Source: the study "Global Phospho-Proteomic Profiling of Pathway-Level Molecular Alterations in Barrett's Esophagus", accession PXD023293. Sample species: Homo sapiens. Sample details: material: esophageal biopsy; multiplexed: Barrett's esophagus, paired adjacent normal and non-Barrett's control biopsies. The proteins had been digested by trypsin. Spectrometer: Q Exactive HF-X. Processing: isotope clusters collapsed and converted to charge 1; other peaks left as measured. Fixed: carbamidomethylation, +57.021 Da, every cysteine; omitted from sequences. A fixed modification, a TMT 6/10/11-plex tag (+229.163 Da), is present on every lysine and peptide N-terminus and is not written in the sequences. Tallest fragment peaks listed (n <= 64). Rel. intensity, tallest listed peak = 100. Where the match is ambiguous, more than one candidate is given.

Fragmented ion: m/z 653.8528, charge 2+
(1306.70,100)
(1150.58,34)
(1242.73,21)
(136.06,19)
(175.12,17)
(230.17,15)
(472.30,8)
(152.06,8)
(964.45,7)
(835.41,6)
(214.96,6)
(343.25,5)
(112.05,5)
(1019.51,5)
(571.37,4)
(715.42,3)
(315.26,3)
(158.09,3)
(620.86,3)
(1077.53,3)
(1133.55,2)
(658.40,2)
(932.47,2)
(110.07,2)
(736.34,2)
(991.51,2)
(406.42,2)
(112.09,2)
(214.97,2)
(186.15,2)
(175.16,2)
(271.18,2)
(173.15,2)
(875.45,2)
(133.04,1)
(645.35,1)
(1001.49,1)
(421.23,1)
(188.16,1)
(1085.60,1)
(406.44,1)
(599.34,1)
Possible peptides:
- LEVSGCGSLR (prob. 99%)
Modified residues: only the fixed ones
Elemental formula: C51[13C]4H96N15[15N]O18S
Error: -0.3 ppm
Backbone bonds with an ion: 9 of 9
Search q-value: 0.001
Source protein: Leucine-rich repeat-containing protein 47 (LRRC47, Q8N1G4)
Position in protein: 55-64
Measured neutral mass: 1305.691 Da
Stretches of unproven order: none
Peak identities: 112.09 imm R-NH3 | 133.04 imm C(cam) | 158.09 y1-NH3 | 175.12 y1 | 230.17 intact tag | 271.18 y2-NH3 | 315.26 a1 | 343.25 b1 | 472.30 b2 | 571.37 b3 | 645.35 parent-NH3 2+ | 658.40 b4 | 715.42 b5 | 736.34 y7 | 835.41 y8 | 875.45 b6 | 932.47 b7 | 964.45 y9 | 991.51 a8 | 1001.49 b8-H2O | 1019.51 b8 | 1306.70 parent